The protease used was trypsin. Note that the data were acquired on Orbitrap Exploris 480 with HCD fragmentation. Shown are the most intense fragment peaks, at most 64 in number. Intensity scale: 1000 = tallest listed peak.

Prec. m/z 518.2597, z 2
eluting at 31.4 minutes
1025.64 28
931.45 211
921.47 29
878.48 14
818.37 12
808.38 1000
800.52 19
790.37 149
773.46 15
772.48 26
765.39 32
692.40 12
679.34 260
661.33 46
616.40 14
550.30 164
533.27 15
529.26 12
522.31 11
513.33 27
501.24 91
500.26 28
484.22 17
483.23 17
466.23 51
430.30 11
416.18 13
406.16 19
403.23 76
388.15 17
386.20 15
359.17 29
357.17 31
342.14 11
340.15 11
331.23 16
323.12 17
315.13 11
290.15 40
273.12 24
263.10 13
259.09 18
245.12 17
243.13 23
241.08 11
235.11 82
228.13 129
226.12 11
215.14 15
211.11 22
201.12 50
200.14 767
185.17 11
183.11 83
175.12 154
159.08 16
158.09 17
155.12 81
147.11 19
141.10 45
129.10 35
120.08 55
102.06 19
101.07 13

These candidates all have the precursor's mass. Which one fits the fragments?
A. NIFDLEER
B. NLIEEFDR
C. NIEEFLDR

C. The b and y ion matches total 5 for A, 5 for B and 9 for C.

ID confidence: high
Labelled peaks: 808.38 (y6+), 200.14 (a2+), 679.34 (y5+), 550.30 (y4+), 175.12 (y1+), 790.37 (y6-H2O+), 228.13 (b2+), 403.23 (y3+), 120.08 (immonium F), 661.33 (y5-H2O+), 290.15 (y2+), 357.17 (b3+), 921.47 (y7+), 273.12 (y2-NH3+), 243.13 (int(IE)), 211.11 (b2-NH3+), 102.06 (immonium E), 406.16 (int(EEF)), 259.09 (int(EE)), 388.15 (int(EEF-H2O)), 158.09 (y1-NH3+), 533.27 (y4-NH3+), 386.20 (y3-NH3+), 215.14 (int(IE-CO)), 241.08 (int(EE-H2O)), 340.15 (b3-NH3+)